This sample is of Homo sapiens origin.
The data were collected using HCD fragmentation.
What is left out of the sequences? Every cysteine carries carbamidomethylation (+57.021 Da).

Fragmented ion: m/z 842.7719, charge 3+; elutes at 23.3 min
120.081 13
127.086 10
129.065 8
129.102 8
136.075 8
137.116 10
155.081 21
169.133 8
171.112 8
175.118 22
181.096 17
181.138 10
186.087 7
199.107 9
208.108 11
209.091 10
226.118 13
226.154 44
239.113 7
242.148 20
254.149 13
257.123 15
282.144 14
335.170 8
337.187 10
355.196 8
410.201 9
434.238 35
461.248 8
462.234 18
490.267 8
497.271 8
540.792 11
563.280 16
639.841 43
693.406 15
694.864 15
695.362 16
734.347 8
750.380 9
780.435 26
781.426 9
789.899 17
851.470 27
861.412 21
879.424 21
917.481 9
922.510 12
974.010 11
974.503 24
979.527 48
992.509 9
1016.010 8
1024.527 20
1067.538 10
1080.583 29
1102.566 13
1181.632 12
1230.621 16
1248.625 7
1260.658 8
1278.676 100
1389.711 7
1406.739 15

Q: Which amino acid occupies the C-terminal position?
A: Arginine, written R.

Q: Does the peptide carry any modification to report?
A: None.

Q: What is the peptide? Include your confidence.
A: QPGPVTNGQLQQPTTGAASGGYIKR
How sure: almost certain, 99%
Could also be: none found

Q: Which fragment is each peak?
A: internal PG-CO at 127.086; internal GA at 129.065; immonium Y at 136.075; internal PG at 155.081; internal PT-CO at 171.112; y1+ at 175.118; internal PT-H2O at 181.096; internal GQ at 186.087; internal PT at 199.107; b2-H2O+ at 208.108; b2-NH3+ at 209.091; b2+ at 226.118; internal QL at 242.148; internal GPV at 254.149; internal QQ at 257.123; internal GPVT at 355.196; b5-H2O+ at 461.248; b5-NH3+ at 462.234; y10++ at 490.267; y11++ at 540.792; b6-NH3+ at 563.280; y13++ at 639.841; y6+ at 693.406; y14-H2O++ at 694.864; y14-NH3++ at 695.362; b8-NH3+ at 734.347; y7+ at 780.435; y8+ at 851.470; b9-H2O+ at 861.412; b9+ at 879.424; y9+ at 922.510; y19++ at 974.010; b10-H2O+ at 974.503; y10+ at 979.527; b10+ at 992.509; y20-NH3++ at 1016.010; y20++ at 1024.527; y11+ at 1080.583; b11-H2O+ at 1102.566; y12+ at 1181.632; b12-H2O+ at 1230.621; b12+ at 1248.625; y13-H2O+ at 1260.658; y13+ at 1278.676; y14-NH3+ at 1389.711; y14+ at 1406.739

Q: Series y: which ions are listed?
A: y1, y6, y7, y8, y9, y10, y11, y12, y13, y14, y19 and y20.

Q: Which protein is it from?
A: Synaptosomal-associated protein 23 (SNAP23, O00161), residues 118 to 142.

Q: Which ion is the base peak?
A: The identity of the m/z 1278.676 peak is y13+: the last 13 residues (PTTGAASGGYIKR), charge 1+.

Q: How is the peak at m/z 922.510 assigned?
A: The m/z 922.510 peak is y9+, meaning the last 9 residues (AASGGYIKR), charge 1+.